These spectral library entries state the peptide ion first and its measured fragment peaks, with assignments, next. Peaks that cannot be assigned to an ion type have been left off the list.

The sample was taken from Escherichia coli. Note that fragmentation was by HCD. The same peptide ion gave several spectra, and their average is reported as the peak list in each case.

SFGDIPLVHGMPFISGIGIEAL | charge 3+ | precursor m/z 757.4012
102.056:8 (immonium E)
110.072:3 (immonium H)
120.081:20 (immonium F)
132.102:51 (y1)
173.092:6 (internal EA-CO)
183.077:4 (internal EA-H2O)
201.087:9 (internal EA)
201.124:4 (internal IS)
203.139:32 (y2)
207.113:100 (a2)
215.139:4 (internal IE-CO)
217.134:6 (internal PF-CO)
228.135:3 (internal GIG)
235.108:30 (b2)
243.134:8 (internal IE)
245.129:13 (internal PF)
292.130:7 (b3)
300.156:13 (internal GIE)
310.213:3 (internal PLV)
314.172:11 (y3-H2O)
315.167:9 (internal SGIG)
320.124:6 (internal FGD)
326.128:4 (internal HGM)
332.185:6 (y3)
358.212:6 (internal PFI)
371.196:5 (internal GIEA)
389.144:5 (b4-H2O)
405.213:3 (internal FISG)
407.157:26 (b4)
445.249:3 (internal PFIS)
447.270:3 (internal PLVH)
492.247:10 (a5)
502.232:4 (b5-H2O)
504.295:5 (internal PLVHG)
520.239:13 (b5)
615.352:4 (internal PFISGI)
616.345:3 (internal PFISGI isotope)
672.383:5 (y7)
699.848:7 (b13^2)
700.349:8 (b13^2 isotope)
819.412:5 (b16-H2O^2)
819.906:6 (b16-H2O^2 isotope)
828.412:7 (b16^2)
828.924:6 (b16^2 isotope)
913.468:4 (b18^2)
966.506:3 (b9)
1023.521:3 (b10)
1154.571:14 (b11)
1398.698:6 (b13)
1511.773:3 (b14)
1512.762:3 (b14 isotope)
1655.822:3 (b16)
Posterior probability: 99%

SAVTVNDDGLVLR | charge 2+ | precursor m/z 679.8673
131.082:19 (a2)
158.093:4 (y1-NH3)
159.077:45 (b2)
175.120:30 (y1)
240.134:5 (b3-H2O)
258.145:25 (b3)
288.203:12 (y2)
315.169:4 (internal TVN)
341.182:41 (b4-H2O)
359.193:20 (b4)
387.271:9 (y3)
440.250:12 (b5-H2O)
557.378:36 (y5)
672.406:24 (y6)
787.433:21 (y7)
884.448:9 (y8-NH3)
901.476:100 (y8)
1000.546:47 (y9)
1101.592:66 (y10)
1200.662:7 (y11)
Posterior probability: 99%

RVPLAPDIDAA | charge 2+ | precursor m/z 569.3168
86.097:100 (immonium L/I)
88.040:7 (immonium D)
90.055:5 (y1)
112.087:1 (immonium R-NH3)
143.081:2 (y2-H2O)
159.077:15 (internal DA-CO)
161.092:22 (y2)
187.071:18 (internal DA)
213.087:28 (internal PD)
228.182:2 (a2)
256.178:10 (b2)
276.118:1 (y3)
284.125:1 (internal APD)
326.171:2 (internal PDI)
438.320:3 (a4)
441.197:32 (internal PDID)
466.313:10 (b4)
509.355:9 (a5)
537.351:64 (b5)
583.268:2 (y6-H2O)
601.280:2 (y6)
749.429:42 (b7)
862.510:3 (b8)
977.539:27 (b9)
1048.576:2 (b10)
Posterior probability: 99%

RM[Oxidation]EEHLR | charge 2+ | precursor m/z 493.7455
110.071:10 (immonium H)
112.087:7 (immonium R-NH3)
157.108:5 (y1-H2O)
158.092:4 (y1-NH3)
175.119:38 (y1)
271.176:4 (y2-NH3)
288.204:3 (y2)
350.147:2 (b5^2)
369.188:2 (b3-CH4SO)
408.236:2 (y3-NH3)
425.263:9 (y3)
461.746:100 (p-CH4SO^2)
485.234:1 (p-NH3^2)
498.231:11 (b4-CH4SO)
554.305:6 (y4)
562.228:3 (b4)
635.290:15 (b5-CH4SO)
665.338:2 (y5-H2O)
683.346:8 (y5)
699.288:2 (b5)
748.372:6 (b6-CH4SO)
766.384:12 (y6-CH4SO)
Posterior probability: 99%